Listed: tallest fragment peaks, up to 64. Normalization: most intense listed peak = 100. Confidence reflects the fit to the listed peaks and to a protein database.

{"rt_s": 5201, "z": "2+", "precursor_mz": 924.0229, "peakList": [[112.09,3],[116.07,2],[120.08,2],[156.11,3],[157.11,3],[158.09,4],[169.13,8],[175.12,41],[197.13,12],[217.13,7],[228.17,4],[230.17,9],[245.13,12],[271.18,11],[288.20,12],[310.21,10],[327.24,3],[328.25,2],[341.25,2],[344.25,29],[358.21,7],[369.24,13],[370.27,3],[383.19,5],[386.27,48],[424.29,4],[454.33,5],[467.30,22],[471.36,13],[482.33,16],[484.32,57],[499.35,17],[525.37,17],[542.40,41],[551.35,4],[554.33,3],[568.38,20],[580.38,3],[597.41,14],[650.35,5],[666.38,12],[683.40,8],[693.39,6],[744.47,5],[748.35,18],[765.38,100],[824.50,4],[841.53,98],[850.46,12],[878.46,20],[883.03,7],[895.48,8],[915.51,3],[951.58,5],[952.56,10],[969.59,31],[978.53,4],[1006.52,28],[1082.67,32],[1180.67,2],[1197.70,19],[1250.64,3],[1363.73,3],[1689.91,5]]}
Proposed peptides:
  [TMT6plex]-RLC[Trioxidation]DIQPFLPVLR	strong
PTMs: a TMT 6/10/11-plex tag on the N-terminus and trioxidation on C3 | Formula: C80[13C]4H140N21[15N]O22S | Theoretical neutral mass: 1846.0338 Da | Mass error: -1.4 ppm | Cleavages seen: 11 of 12 | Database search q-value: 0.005 | Residues the ladder does not order: P10-V11
Fragment assignments:
175.12 → y(1) +R
288.20 → y(2) +L
484.32 → y(4) +PV
597.41 → y(5) +L
744.47 → y(6) +F
841.53 → y(7) +P
969.59 → y(8) +Q
1082.67 → y(9) +I
1197.70 → y(10) +D
386.27 → b(1) +[TMT6plex]-R
499.35 → b(2) +L
650.35 → b(3) +C[Trioxidation]
765.38 → b(4) +D
878.46 → b(5) +I
1006.52 → b(6) +Q
1250.64 → b(8) +PF
1363.73 → b(9) +L
157.11 → y(1)-H2O
158.09 → y(1)-NH3
271.18 → y(2)-NH3
467.30 → y(4)-NH3
580.38 → y(5)-NH3
824.50 → y(7)-NH3
952.56 → y(8)-NH3
1180.67 → y(10)-NH3
482.33 → b(2)-NH3
748.35 → b(4)-NH3
471.36 → a(2)
850.46 → a(5)
978.53 → a(6)
915.51 → parent-NH3^2
169.13 → PV-CO internal
197.13 → PV internal
217.13 → PF-CO internal
245.13 → PF internal
310.21 → LPV internal
358.21 → PFL internal
554.33 → PFLPV internal
112.09 → immonium R-NH3
120.08 → immonium F
230.17 → tag ion

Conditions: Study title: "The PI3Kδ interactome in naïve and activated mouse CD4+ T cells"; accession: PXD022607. The biological source of the sample is Mus musculus. Conditions of this sample: material: CD4+ T cell blasts; extract: streptavidin affinity purification; mixed: p110δ-AviTag vs control pull-down, unstimulated vs TCR-stimulated. Protein cleavage by trypsin. The fragmentation method was HCD, and the measurements were made on Q Exactive Plus.